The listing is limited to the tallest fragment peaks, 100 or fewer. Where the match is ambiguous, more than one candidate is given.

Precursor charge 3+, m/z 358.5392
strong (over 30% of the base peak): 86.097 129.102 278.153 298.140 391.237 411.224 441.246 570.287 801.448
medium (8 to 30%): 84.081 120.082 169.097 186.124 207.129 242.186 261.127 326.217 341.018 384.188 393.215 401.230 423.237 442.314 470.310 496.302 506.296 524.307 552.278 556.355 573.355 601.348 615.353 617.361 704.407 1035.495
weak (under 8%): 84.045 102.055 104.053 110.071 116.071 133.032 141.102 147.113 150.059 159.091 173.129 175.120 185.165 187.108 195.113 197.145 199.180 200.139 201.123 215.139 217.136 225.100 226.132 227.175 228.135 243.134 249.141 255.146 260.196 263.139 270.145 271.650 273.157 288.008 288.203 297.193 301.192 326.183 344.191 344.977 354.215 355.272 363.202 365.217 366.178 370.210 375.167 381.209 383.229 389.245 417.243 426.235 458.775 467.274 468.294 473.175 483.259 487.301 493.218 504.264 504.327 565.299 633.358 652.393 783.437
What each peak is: y1 = 150.059; y2 = 278.153; y3 = 391.237; y4 = 504.327; y5 = 633.358; y6 = 704.407; y7 = 801.448; y7++ = 401.230; b3 = 273.157; b4 = 370.210; b5 = 441.246; b6 = 570.287; y2-NH3 = 261.127; y4-NH3 = 487.301; y5-H2O = 615.353; y6-NH3++ = 344.191; y7-H2O = 783.437; b3-H2O = 255.146; b5-H2O = 423.237; b6-H2O = 552.278; internal-KPA = 297.193; internal-PAE = 298.140; internal-GKPA = 354.215; internal-LLK = 355.272; internal-PAEL = 411.224; internal-KPAE = 426.235; internal-PAELL = 524.307; imm E-H2O = 84.045; imm K-NH3 = 84.081; imm L/I = 86.097; imm E = 102.055; imm M = 104.053
Top hit: SGKPAELLKM (0.99)
Formula: C47H84N12O14S
Monoisotopic mass: 1072.5951 Da
Precursor mass error: +0.7 ppm
From protein: Transketolase (Tkt, P40142)
Location: 595-604
Measured neutral mass: 1072.596 Da
Cleavage: one end was not made by the enzyme

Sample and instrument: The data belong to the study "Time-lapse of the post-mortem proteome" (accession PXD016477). Species sampled: Mus musculus. Experimental condition: strain: CBB6F1; material: mandible (dentary); genotype: wild type; treatment: post-mortem at 21 °C; time: 24 h post-mortem. Cleaved with trypsin. MS instrument: Q Exactive.